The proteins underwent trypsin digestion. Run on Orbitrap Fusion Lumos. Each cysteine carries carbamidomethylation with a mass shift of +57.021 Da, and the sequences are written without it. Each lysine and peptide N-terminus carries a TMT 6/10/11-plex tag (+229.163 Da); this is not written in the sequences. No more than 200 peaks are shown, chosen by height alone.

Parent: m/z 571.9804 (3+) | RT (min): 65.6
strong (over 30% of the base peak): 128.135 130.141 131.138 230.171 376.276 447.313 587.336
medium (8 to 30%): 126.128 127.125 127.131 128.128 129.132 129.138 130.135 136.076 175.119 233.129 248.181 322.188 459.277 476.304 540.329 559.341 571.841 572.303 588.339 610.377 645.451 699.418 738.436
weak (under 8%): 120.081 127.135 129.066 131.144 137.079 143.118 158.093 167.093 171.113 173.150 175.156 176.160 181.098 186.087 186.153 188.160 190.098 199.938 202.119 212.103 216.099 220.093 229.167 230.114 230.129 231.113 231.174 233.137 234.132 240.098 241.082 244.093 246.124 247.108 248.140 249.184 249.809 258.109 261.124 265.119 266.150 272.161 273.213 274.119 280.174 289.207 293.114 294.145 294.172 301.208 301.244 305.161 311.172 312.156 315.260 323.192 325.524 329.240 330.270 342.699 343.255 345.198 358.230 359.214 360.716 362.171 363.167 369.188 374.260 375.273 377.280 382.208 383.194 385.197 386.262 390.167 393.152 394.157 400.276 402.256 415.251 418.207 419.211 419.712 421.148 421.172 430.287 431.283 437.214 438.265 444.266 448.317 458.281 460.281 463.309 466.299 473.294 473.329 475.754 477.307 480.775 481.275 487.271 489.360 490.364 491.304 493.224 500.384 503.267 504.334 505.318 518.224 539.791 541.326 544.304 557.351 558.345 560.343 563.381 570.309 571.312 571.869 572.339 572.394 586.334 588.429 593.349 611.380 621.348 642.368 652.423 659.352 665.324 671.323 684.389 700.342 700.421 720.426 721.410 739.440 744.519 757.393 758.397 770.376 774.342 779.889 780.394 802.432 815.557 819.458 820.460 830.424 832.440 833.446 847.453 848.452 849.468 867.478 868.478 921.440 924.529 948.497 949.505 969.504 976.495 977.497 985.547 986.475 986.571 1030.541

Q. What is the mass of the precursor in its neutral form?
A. Taking the proton mass 1.00728 off the m/z and then multiplying by 3 gives 1712.919 Da.

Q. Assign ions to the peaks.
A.
376.276  y1
447.313  y2
610.377  y3
738.436  y4
867.478  y5
1030.541  y6
301.208  b1
402.256  b2
459.277  b3
587.336  b4
684.389  b5
847.453  b6
976.495  b7
430.287  y2-NH3
593.349  y3-NH3
720.426  y4-H2O
721.410  y4-NH3
849.468  y5-H2O
570.309  b4-NH3
830.424  b6-NH3
273.213  a1
374.260  a2
431.283  a3
559.341  a4
819.458  a6
948.497  a7
158.093  int. GQ-CO
186.087  int. GQ
230.114  int. EQ-CO
233.129  int. PY-CO
240.098  int. EQ-H2O
258.109  int. EQ
261.124  int. PY
265.119  int. YE-CO
293.114  int. YE
363.167  int. QYA
390.167  int. PYE
421.172  int. YEQ
518.224  int. QPYE
136.076  immonium Y
230.171  tag ion
126.128  reporter
127.125  reporter
127.131  reporter
127.135  reporter
128.128  reporter
128.135  reporter
129.132  reporter
129.138  reporter
130.135  reporter
130.141  reporter
131.138  reporter
131.144  reporter
137.079  immonium Y+i
231.174  tag ion+i
234.132  int. PY-CO+i
377.280  y1+i
448.317  y2+i
460.281  b3+i
560.343  a4+i
571.312  b4-NH3+i
588.339  b4+i
611.380  y3+i
739.440  y4+i
820.460  a6+i
848.452  b6+i
868.478  y5+i
949.505  a7+i
977.497  b7+i

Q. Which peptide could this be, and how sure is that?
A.
  ATGQPYEQYAK (confidence 99%)